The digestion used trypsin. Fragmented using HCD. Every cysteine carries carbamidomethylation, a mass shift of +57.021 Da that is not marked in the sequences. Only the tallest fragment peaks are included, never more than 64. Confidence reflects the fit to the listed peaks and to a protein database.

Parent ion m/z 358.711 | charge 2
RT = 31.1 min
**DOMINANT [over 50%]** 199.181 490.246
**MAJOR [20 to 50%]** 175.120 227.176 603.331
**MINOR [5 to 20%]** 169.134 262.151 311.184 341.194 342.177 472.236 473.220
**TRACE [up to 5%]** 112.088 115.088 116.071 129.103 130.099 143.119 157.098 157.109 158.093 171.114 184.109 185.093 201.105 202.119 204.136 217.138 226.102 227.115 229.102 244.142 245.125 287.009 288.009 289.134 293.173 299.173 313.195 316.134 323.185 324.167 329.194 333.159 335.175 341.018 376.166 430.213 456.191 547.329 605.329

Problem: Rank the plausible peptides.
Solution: LLMPSR (highly likely, 90%)

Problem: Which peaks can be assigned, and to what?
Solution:
112.088 imm. R-NH3
157.098 int(PS-CO)
157.109 y1-H2O
158.093 y1-NH3
175.120 y1
185.093 int(PS)
199.181 a2
201.105 int(MP-CO)
227.176 b2
229.102 int(MP)
244.142 y2-H2O
245.125 y2-NH3
262.151 y2
316.134 int(MPS)
341.194 y3-H2O
342.177 y3-NH3
472.236 y4-H2O
473.220 y4-NH3
490.246 y4
603.331 y5

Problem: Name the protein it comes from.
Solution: Metastasis-associated protein MTA1 (MTA1, Q13330), residues 599 to 604.